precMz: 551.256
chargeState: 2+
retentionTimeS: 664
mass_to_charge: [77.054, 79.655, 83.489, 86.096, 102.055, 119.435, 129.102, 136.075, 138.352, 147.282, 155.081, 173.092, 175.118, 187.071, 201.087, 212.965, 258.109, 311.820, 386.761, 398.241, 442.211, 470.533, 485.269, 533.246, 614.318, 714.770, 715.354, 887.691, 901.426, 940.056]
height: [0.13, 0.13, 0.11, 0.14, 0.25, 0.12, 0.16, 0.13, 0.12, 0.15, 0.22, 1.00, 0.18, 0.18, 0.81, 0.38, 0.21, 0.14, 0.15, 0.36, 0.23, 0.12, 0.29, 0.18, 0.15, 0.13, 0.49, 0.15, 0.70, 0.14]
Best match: AEGETESPGPK
Assignment confidence: near certain
Alternatives: none in contention
Modified residues: none
Cleavages seen: 6 of 10
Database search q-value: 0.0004
Organism: Bos taurus
Precursor neutral mass: 1100.497 Da
Identified fragments:
102.055,immonium E
129.102,y1-18
155.081,PG internal
173.092,a2
187.071,EG internal
201.087,b2
258.109,b3
398.241,y4
442.211,y9-18^2+
485.269,y5
614.318,y6
715.354,y7
901.426,y9

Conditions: The sample under study is from Bos taurus. Experimental condition: strain: German Holstein; material: kidney cortex and medulla; medium: total mixed ration, 15% crude protein. The digesting enzyme was trypsin. Data were collected on Q Exactive HF.